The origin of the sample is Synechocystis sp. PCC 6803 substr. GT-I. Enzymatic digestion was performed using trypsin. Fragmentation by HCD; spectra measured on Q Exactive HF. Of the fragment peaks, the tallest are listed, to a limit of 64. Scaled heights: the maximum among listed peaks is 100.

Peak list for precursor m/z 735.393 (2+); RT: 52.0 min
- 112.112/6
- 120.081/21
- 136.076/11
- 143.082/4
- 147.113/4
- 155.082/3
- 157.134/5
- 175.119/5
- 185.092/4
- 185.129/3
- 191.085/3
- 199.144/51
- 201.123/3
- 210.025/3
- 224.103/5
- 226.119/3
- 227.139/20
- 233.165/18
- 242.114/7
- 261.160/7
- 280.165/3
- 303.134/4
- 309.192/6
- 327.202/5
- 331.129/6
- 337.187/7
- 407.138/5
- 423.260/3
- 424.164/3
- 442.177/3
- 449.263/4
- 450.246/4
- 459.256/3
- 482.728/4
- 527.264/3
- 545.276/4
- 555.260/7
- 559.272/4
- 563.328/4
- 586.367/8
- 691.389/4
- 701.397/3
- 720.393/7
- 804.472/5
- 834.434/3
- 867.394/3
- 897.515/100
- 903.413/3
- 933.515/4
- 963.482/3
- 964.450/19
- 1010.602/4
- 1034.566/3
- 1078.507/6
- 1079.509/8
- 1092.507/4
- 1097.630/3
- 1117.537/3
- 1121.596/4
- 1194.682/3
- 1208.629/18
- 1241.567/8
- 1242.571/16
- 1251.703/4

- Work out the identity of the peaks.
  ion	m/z
y8	897.515
y5	586.367
b6-18	555.260
int(GPS)	242.114
y1	175.119
int(GPS-18)	224.103
y9	1010.602
y8^2	449.263
y12	1251.703
a2	191.085
y10	1097.630
y11	1194.682
b5-18	442.177
y6	701.397

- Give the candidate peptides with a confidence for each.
  SMGPSIPVDINALR [0.99]

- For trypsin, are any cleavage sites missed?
  No, none.

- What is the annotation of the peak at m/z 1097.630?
  Identity of m/z 1097.630: y10 - the last 10 residues (SIPVDINALR), charge 1+.